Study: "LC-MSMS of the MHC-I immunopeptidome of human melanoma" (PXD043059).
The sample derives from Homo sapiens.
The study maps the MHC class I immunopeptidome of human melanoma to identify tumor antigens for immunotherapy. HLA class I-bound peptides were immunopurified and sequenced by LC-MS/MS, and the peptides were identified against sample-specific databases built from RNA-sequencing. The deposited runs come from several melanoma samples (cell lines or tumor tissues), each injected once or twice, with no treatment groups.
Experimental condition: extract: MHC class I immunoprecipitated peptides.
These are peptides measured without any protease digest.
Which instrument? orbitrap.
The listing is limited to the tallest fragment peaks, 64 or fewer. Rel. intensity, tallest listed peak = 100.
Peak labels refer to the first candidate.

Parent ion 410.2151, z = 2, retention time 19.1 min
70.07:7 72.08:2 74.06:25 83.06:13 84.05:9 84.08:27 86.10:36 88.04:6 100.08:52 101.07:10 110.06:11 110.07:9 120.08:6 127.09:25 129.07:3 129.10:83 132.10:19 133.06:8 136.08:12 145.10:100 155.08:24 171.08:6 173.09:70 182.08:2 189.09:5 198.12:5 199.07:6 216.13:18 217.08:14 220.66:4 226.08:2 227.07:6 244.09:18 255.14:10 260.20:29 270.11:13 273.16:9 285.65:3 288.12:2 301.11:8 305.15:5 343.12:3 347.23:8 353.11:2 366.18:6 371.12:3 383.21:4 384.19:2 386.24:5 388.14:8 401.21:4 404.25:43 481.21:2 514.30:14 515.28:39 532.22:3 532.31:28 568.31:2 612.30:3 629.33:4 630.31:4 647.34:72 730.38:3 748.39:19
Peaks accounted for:
immonium T	74.06
immonium Q-NH3	84.05
immonium K-NH3	84.08
immonium L/I	86.10
immonium D	88.04
immonium Q	101.07
y1	132.10
a2	145.10
b2-H2O	155.08
b2	173.09
internal TD-CO	189.09
internal SK-H2O	198.12
internal TD-H2O	199.07
internal SK	216.13
internal TD	217.08
internal DQ	244.09
internal GSK-H2O	255.14
y2	260.20
b3-H2O	270.11
internal GSK	273.16
b3	288.12
internal DQG	301.11
y3	347.23
y7-NH3^2	366.18
y4-H2O	386.24
internal DQGS	388.14
prec-H2O^2	401.21
y4	404.25
y5-H2O	514.30
y5-NH3	515.28
y5	532.31
y6-H2O	629.33
y6-NH3	630.31
y6	647.34
y7-H2O	730.38
y7	748.39
Candidate sequences:
#1 ATDQGSKL (99%)
Modified residues: none
Formula: C33H58N10O14
Theoretical neutral mass: 818.4134 Da
Matched intensity: 72%
Cleavages seen: 7 of 7
Taxon: Homo sapiens
Measured neutral mass: 818.416 Da